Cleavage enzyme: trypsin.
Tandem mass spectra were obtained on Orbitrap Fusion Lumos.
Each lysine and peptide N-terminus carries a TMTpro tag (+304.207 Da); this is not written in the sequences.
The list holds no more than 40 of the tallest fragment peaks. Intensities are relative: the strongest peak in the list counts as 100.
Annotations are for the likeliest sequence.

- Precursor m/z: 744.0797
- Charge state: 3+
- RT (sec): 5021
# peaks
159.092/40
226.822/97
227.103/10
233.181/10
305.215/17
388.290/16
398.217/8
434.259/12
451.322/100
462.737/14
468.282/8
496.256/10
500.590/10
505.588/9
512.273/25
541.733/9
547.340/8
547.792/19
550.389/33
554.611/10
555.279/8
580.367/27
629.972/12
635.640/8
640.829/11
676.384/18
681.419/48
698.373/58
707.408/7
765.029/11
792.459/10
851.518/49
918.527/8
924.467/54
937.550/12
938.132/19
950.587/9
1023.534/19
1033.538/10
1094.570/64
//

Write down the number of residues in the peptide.
Residues: 14.

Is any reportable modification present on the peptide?
No, none.

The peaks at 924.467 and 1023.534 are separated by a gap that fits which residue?
It works out to 99.067, which fits valine (V) (residue mass 99.068).

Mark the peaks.
159.092 (imm. W) | 227.103 (internal-EP) | 305.215 (whole tag) | 451.322 (y1) | 468.282 (b1) | 580.367 (y2) | 681.419 (y3) | 698.373 (b3) | 851.518 (y5) | 924.467 (b5) | 950.587 (y6) | 1023.534 (b6) | 1094.570 (b7)

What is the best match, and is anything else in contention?
YTEPEVAWVGLTEK [secure]

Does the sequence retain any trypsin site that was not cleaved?
Count: 0.

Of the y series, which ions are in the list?
y1, y2, y3, y5 and y6.